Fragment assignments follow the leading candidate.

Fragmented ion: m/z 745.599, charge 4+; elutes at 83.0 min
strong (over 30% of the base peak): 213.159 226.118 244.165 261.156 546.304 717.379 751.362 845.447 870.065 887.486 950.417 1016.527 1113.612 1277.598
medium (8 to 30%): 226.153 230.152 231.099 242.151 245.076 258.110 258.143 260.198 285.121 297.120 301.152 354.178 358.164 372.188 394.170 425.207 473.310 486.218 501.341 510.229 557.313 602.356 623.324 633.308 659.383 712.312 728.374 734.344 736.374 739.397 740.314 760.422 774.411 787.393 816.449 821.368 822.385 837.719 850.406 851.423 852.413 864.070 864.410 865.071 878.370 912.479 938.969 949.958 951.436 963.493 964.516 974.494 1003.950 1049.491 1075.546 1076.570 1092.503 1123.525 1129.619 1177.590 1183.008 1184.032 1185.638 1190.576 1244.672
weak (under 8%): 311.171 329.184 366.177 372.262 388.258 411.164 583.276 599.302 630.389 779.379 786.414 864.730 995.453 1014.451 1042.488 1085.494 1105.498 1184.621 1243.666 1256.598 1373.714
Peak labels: 244.165 [y2 +PK], 372.262 [y3 +K], 473.310 [y4 +T], 602.356 [y5 +E], 717.379 [y6 +D], 816.449 [y7 +V], 887.486 [y8 +A], 1016.527 [y9 +E], 1129.619 [y10 +I], 1243.666 [y11 +N], 751.362 [y13²⁺ +EE], 1092.503 [y20²⁺], 837.719 [y23³⁺ +PTE], 870.065 [y24³⁺ +P], 372.188 [b4], 1105.498 [b11], 226.153 [y2-H2O], 226.118 [b3-H2O], 354.178 [b4-H2O], 301.152 [int. TAQ], 425.207 [int. PPTE], 486.218 [int. EENI], 583.276 [int. PPTETG]
Best match: ATAQPPTETGESSQAEENIEAVDETKPK + a sodium ion in place of a proton (+21.982 Da) (site open)
Confidence: 0.90
Not ruled out: none

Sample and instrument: Species in the dataset: Macaca mulatta and Rattus norvegicus. Sample details: material: dorsolateral prefrontal cortex; time: 28.6 years of age; age group: aged; extract: heat-stable fraction, total lysate (unenriched). The peptides come from proteins digested with trypsin. Measured on Q Exactive.